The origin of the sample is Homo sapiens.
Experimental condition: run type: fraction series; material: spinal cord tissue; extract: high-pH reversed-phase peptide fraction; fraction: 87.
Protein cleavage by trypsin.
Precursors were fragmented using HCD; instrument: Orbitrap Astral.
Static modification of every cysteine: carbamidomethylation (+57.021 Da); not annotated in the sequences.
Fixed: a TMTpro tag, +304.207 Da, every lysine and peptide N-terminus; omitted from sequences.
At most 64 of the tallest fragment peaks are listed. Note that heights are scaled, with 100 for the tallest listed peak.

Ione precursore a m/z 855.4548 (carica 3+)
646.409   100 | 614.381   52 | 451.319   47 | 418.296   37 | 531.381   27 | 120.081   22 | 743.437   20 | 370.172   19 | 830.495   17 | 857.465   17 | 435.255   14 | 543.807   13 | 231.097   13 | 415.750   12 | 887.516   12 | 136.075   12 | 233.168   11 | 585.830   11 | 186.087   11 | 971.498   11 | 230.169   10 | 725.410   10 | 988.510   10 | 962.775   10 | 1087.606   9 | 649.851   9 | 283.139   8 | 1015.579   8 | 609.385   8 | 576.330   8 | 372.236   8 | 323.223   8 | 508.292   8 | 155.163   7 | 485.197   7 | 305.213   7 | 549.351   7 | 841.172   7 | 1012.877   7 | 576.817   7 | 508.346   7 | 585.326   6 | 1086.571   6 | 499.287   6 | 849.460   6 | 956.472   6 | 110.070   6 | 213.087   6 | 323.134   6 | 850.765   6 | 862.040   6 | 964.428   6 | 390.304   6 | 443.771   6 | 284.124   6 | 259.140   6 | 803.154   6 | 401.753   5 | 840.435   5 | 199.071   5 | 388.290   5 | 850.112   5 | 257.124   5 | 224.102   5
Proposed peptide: IIDPSGQATEFIMNEYK
Reliability: confident, 99%
PTMs: only the fixed ones
Molecular formula: C103[13C]14H184N22[15N]4O35S
Precursor mass error: -2.5 ppm
Share of listed intensity explained: 58%
Bonds covered: 10 of 16
From protein: Cytoplasmic dynein 1 heavy chain 1 (DYNC1H1, Q14204)
Protein's organism: Homo sapiens
Neutral mass: 2563.343 Da
Annotated peaks:
mz,ion
646.409,b3
614.381,y2
451.319,y1
418.296,b1
531.381,b2
120.081,imm F
370.172,internal PSGQ
830.495,b5
857.465,y4
231.097,internal TE
887.516,b6
136.075,imm Y
186.087,internal GQ
725.410,y3-18
988.510,y5
1015.579,b7
305.213,cleaved tag
849.460,precursor-18^3
213.087,internal DP
390.304,a1
840.435,y4-17
257.124,internal GQA